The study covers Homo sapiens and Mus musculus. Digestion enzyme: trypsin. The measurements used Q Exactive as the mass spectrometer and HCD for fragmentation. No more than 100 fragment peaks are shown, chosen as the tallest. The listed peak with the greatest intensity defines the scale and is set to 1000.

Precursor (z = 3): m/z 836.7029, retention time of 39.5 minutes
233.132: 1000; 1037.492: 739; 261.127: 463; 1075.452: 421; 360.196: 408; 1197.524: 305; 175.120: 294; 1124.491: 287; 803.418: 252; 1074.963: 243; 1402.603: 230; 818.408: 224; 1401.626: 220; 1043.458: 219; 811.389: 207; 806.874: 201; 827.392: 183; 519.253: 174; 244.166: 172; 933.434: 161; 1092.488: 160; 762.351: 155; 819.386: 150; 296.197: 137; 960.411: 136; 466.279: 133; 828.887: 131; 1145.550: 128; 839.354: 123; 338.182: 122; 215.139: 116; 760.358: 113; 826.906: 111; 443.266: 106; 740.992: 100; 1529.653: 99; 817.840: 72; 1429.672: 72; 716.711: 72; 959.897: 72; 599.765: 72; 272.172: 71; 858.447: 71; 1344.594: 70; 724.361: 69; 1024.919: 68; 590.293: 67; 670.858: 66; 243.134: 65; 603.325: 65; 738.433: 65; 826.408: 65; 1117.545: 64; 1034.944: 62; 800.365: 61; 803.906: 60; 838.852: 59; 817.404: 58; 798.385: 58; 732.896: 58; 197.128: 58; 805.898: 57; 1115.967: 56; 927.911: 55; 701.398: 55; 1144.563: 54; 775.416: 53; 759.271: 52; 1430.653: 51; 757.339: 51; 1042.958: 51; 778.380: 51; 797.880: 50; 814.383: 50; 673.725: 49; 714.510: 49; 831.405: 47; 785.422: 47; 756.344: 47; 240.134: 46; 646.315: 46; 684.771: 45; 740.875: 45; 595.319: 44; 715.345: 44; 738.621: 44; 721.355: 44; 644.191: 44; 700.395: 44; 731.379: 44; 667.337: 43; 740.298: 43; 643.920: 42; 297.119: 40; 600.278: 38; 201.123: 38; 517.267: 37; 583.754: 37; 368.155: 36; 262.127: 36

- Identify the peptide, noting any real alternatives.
  M[+15.9949]IVTENQM[+15.9949]QGFC[+57.0215]PESEEKYR
Reliability: firm
Runners-up: nothing close

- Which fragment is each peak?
  175.12 (y1), 197.13 (b2-CH4SO), 201.12 (internal VT), 233.13 (a2), 261.13 (b2), 296.20 (b3-CH4SO), 338.18 (y2), 360.20 (b3), 466.28 (y3), 519.25 (y8(2+)), 590.29 (b5), 595.32 (y4), 724.36 (y5), 756.34 (y12-H2O(2+)), 811.39 (y6), 814.38 (b7-H2O), 838.85 (y13(2+)), 927.91 (y15-CH4SO(2+)), 959.90 (y15(2+)), 1037.49 (y8), 1042.96 (y17-CH4SO(2+)), 1074.96 (y17(2+)), 1092.49 (y18-CH4SO(2+)), 1115.97 (y18-NH3(2+)), 1124.49 (y18(2+)), 1197.52 (y9), 1344.59 (y10), 1401.63 (y11), 1529.65 (y12)

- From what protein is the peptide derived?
  P2X purinoceptor 3 (P2RX3, P56373, Homo sapiens), residues 96 to 115.